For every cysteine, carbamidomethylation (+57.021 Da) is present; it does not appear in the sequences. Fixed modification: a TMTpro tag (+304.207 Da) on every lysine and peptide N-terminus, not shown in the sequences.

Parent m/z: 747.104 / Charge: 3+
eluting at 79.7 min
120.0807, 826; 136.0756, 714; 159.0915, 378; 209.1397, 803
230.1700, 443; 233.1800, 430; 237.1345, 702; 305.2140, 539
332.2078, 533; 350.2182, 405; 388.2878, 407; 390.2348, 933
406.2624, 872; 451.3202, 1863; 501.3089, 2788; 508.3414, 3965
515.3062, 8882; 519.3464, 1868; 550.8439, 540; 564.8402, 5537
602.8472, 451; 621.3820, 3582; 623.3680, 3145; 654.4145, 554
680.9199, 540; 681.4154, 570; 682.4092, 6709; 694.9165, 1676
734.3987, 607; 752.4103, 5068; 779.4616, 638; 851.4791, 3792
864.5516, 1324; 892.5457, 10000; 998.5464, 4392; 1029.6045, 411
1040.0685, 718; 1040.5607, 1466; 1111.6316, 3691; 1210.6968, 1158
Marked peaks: 451.3202 y1+ +K, 508.3414 y2+ +G, 623.3680 y3+ +D, 752.4103 y4+ +E, 851.4791 y5+ +V, 998.5464 y6+ +F, 1111.6316 y7+ +L, 1210.6968 y8+ +V, 406.2624 b1+ +T, 519.3464 b2+ +L, 682.4092 b3+ +Y, 779.4616 b4+ +P, 892.5457 b5+ +L, 1029.6045 b6+ +H, 515.3062 b6++, 564.8402 b7++ +V, 621.3820 b8++ +L, 694.9165 b9++ +F, 734.3987 y4-H2O+, 654.4145 a3+, 864.5516 a5+, 209.1397 int. HV-CO, 237.1345 int. HV, 350.2182 int. LHV, 120.0807 immonium F, 136.0756 immonium Y, 305.2140 intact tag
Likeliest peptide: TLYPLHVLFVEDGK
ID confidence: firm
Formula: C94[13C]14H169N19[15N]4O27; Calculated monoisotopic mass: 2238.2909 Da; Cleavages seen: 13 of 13; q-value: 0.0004; Protein: AP-1 complex subunit beta-1 (Ap1b1, O35643); Cleavage: one end was not made by the enzyme; Residues whose order the peaks leave open: none

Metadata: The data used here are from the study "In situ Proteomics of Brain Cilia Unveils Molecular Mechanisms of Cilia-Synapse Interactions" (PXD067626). The sample under study is from Mus musculus. Recorded for this sample: extract: streptavidin-enriched biotinylated proteins; fraction: fraction 9. Digestion protease: trypsin. Frag. method: HCD.